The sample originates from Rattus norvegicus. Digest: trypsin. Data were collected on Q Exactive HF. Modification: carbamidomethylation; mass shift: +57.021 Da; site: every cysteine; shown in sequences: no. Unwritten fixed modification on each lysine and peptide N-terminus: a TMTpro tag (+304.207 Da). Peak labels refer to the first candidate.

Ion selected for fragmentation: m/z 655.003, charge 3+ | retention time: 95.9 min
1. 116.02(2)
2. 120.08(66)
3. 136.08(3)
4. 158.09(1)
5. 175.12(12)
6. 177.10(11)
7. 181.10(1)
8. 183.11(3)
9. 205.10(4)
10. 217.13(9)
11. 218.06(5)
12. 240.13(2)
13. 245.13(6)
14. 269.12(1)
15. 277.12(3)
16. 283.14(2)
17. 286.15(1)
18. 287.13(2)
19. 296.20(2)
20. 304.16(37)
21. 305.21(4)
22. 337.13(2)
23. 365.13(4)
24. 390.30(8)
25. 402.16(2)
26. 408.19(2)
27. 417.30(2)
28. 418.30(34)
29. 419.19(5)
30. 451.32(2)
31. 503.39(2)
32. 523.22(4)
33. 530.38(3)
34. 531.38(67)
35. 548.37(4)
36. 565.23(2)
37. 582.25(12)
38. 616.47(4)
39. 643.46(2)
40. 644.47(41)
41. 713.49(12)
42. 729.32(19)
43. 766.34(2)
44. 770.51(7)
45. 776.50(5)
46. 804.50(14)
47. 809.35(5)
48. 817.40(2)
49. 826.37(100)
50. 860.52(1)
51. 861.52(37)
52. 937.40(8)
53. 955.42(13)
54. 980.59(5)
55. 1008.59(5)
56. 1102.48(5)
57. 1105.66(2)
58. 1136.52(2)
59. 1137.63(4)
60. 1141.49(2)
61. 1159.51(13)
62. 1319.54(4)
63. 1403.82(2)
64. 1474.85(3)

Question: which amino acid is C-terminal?
Residue: arginine (R).

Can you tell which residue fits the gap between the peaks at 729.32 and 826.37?
The gap equals 97.05 and corresponds to proline (P), which has a residue mass of 97.05.

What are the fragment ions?
immonium F at 120.08, immonium Y at 136.08, y1-NH3 at 158.09, y1 at 175.12, GF-CO internal at 177.10, GF internal at 205.10, PF-CO internal at 217.13, CG internal at 218.06, PF internal at 245.13, FE internal at 277.12, y2-H2O at 286.15, y2-NH3 at 287.13, y2 at 304.16, whole tag at 305.21, CGF internal at 365.13, a1 at 390.30, y3-NH3 at 402.16, PFY internal at 408.19, b1 at 418.30, y3 at 419.19, a2 at 503.39, PFYD internal at 523.22, b2 at 531.38, y4-NH3 at 565.23, y4 at 582.25, a3 at 616.47, b3 at 644.47, y5 at 729.32, a4 at 776.50, b4 at 804.50, y6-NH3 at 809.35, y6 at 826.37, b5 at 861.52, y7-H2O at 937.40, y7 at 955.42, a6 at 980.59, b6 at 1008.59, y8 at 1102.48, b7 at 1137.63, y9-H2O at 1141.49, y9 at 1159.51, y10 at 1319.54

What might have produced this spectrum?
ILLCGFEPFYDER (confidence 99%)

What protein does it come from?
Calcium/calmodulin-dependent protein kinase type IV (Camk4, P13234), residues 229 to 241.